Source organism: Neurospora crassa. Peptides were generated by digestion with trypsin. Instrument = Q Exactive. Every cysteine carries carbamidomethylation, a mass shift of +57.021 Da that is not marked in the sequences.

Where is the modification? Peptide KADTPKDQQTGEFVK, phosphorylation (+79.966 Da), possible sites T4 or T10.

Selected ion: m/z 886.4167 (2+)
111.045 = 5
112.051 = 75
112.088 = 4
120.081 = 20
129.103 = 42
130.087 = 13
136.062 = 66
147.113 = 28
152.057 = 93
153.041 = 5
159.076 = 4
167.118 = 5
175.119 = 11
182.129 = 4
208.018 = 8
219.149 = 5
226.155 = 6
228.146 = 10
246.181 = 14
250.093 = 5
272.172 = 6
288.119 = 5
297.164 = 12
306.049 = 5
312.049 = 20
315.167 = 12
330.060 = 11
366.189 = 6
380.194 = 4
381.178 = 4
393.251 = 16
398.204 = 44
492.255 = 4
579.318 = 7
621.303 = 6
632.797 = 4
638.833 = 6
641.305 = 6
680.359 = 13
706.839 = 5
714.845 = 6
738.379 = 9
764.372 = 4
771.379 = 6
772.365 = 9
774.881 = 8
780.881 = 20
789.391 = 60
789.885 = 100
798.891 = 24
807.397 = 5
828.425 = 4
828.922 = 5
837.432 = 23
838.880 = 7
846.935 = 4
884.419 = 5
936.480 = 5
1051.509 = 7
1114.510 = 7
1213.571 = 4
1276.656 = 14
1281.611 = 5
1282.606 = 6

Modification site T4, peptide KADT(ph)PKDQQTGEFVK. The assignment to T4 agrees with y11(2+) at 638.833, y9 at 1051.509 and y11 at 1276.656, while the assignment to T10 does not.

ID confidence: almost certain, 99%
What each peak is:
b4-H3PO4	398.204
y1-H2O	129.103
y1	147.113
parent-H3PO4(2+)	837.432
imm. F	120.081
y3	393.251
y11	1276.656
y2	246.181
y1-NH3	130.087
y6	680.359
b3	315.167
b7-H3PO4	738.379
y9	1051.509
y5	579.318
b13-H3PO4(2+)	714.845
b12-H3PO4 M+1	1282.606
b12-H3PO4(2+)	641.305
y11(2+)	638.833
y8	936.480
internal TGE	288.119
b12-H3PO4	1281.611
b2-H2O	182.129
b14-H3PO4(2+)	764.372